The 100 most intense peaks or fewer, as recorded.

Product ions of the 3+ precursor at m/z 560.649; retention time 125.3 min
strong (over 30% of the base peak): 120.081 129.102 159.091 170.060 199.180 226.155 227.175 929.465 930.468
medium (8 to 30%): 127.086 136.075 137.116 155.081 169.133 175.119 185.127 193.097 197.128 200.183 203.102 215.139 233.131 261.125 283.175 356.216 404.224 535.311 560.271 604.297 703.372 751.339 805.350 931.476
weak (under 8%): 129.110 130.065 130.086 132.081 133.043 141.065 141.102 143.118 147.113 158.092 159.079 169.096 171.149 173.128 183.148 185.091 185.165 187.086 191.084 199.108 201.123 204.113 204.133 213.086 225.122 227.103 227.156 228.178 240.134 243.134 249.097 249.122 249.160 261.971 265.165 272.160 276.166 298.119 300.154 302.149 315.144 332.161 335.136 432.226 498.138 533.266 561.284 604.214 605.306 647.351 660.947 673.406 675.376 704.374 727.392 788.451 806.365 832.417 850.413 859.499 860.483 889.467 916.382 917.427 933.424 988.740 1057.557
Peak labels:
175.12  y1
276.17  y2
404.22  y3
533.27  y4
604.30  y5
703.37  y6
832.42  y7
929.47  y8
1057.56  y9
727.39  y13(2+)
227.18  b2
356.22  b3
158.09  y1-NH3
199.18  a2
283.18  int. GPK
300.15  int. ELG
200.18  a2 isotope
228.18  b2 isotope
605.31  y5 isotope
704.37  y6 isotope
930.47  y8 isotope
931.48  y8 2nd isotope
Possible peptides: {"LLELGPKPEVAQ[+0.9840]QTR": "very likely"}
Formula: C74H126N20O24 | Calculated mass: 1678.9254 Da | Matched intensity: 40% | Protein match: Coatomer subunit alpha (COPA, P53621) | Position in protein: 1128-1142

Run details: Species of origin: Homo sapiens. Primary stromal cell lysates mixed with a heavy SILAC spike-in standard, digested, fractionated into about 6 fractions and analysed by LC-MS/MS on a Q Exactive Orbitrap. Proteins were digested with trypsin. MS/MS fragmentation: HCD.